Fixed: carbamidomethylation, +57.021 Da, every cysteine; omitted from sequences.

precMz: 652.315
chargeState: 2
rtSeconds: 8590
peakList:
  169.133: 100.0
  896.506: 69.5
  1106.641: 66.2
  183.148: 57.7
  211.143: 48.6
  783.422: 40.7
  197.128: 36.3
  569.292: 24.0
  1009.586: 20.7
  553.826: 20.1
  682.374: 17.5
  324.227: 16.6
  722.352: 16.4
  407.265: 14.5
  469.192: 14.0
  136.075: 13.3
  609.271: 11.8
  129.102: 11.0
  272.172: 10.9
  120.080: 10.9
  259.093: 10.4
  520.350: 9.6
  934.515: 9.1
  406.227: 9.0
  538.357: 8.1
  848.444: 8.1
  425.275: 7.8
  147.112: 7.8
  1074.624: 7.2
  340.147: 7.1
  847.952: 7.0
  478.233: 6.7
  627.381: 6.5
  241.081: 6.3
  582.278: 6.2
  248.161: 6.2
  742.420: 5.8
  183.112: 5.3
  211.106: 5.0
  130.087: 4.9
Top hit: [-17.0265]-QVEELLMAMEK - 0.90
Modified residues: cyclisation to pyroglutamate on the N-terminus; Elemental formula: C56H94N12O19S2; Cleavages seen: 7 of 10; From protein: ELKS/Rab6-interacting/CAST family member 1 (ERC1, Q8IUD2); Location: 873-883
Fragment annotation: y1 +K 147.11, y4 +AME 478.23, y5 +M 609.27, y6 +L 722.35, b2 +[-17.0265]-QV 211.11, b3 +E 340.15, b4 +E 469.19, b5 +L 582.28, y1-H2O 129.10, y1-NH3 130.09, a2 183.11

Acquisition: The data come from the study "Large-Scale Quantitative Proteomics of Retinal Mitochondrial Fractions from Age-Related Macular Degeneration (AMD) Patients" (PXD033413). Organism(s): Homo sapiens. Sample conditions: material: retinal pigment epithelium, organelle-enriched fraction; clinical group: no AMD (Minnesota Grading System stage 1). Proteins were subjected to digestion with trypsin. The experiment used Orbitrap Fusion Lumos as its mass spectrometer.